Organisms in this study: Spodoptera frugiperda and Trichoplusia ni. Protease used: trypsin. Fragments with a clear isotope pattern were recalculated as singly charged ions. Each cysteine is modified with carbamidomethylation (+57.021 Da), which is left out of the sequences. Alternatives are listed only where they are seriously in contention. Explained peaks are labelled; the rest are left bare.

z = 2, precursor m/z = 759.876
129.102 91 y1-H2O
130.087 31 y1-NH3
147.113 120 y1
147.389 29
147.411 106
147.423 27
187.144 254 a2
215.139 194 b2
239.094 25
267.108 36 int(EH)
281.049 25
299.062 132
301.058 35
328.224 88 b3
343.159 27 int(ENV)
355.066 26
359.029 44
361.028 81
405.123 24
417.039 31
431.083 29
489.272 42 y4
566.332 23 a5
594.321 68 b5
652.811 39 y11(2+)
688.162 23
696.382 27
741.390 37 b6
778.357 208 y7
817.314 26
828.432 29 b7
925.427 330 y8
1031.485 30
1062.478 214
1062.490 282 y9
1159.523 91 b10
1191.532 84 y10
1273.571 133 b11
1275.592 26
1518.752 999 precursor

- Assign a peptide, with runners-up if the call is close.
  TLLEHFSSDENVK (0.99)

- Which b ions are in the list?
  b2, b3, b5, b6, b7, b10 and b11.

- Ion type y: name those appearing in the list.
  y1, y4, y7, y8, y9, y10 and y11.

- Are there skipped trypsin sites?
  It has none.

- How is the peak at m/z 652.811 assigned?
  The peak at m/z 652.811 comes from y11(2+), that is, the last 11 residues (LEHFSSDENVK), charge 2+.